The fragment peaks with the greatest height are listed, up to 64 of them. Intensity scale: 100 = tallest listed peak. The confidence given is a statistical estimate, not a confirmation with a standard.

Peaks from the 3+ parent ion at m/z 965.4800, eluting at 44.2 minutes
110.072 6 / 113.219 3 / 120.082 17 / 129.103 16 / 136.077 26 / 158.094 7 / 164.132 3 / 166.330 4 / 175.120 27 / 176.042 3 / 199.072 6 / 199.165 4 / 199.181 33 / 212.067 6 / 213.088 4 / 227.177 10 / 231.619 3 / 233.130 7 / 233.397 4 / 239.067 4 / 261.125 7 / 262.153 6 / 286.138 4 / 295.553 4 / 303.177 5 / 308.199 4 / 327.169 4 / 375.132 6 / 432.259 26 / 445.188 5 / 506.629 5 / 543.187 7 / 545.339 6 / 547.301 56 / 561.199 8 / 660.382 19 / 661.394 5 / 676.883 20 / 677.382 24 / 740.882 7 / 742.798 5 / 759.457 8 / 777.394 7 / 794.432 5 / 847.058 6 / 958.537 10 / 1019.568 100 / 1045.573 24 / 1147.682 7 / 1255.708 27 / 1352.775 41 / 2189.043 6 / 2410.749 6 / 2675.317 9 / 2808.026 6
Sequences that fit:
1) LIQC(cam)FDTETDKC(cam)HVKPYVLPFAGR | high
PTMs: carbamidomethylation on C4 and carbamidomethylation on C12 | Calculated monoisotopic mass: 2893.4255 Da | Protein match: Kelch repeat and BTB domain-containing protein 4 (KBTBD4, Q9NVX7) | Protein positions: 415-438 | Order taken from the database: Q3-V14, P16-Y17, P20-F21, A22-G23
Labelled peaks: imm(H) 110.072 | imm(F) 120.082 | imm(Y) 136.077 | y1-NH3 158.094 | y1 175.120 | a2 199.181 | b2 227.177 | int. PY-CO 233.130 | int. PY 261.125 | y3 303.177 | y5 547.301 | y6 660.382 | y7 759.457 | y9 1019.568 | y10 1147.682

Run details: The sample material stems from Homo sapiens. The sample was digested using trypsin. Fragmentation by HCD.